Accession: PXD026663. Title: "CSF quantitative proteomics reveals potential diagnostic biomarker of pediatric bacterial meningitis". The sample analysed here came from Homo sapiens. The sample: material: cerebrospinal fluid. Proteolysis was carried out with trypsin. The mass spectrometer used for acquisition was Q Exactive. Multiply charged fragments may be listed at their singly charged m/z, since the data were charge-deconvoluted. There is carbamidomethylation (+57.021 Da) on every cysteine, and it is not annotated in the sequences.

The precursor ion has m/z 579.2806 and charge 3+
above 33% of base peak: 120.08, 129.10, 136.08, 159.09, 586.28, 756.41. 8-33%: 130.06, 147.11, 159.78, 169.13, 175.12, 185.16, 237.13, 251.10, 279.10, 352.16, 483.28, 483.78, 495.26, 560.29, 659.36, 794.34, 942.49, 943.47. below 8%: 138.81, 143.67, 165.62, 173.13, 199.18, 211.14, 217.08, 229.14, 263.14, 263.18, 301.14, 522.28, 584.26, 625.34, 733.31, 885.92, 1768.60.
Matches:
1. VHDVNDNWPVFTHR - 99%
Elemental formula: C78H110N24O22
Monoisotopic mass: 1734.8227 Da
Explained intensity: 50%
From protein: Cadherin-5 (CDH5, P33151)
Residues: 141-154
Species: Homo sapiens
Measured neutral mass: 1734.820 Da
Ions assigned:
120.08 imm. F
159.09 imm. W
756.41 y6
586.28 y9^2
175.12 y1
560.29 y4
237.13 b2
659.36 y5
352.16 b3
794.34 b7
942.49 y7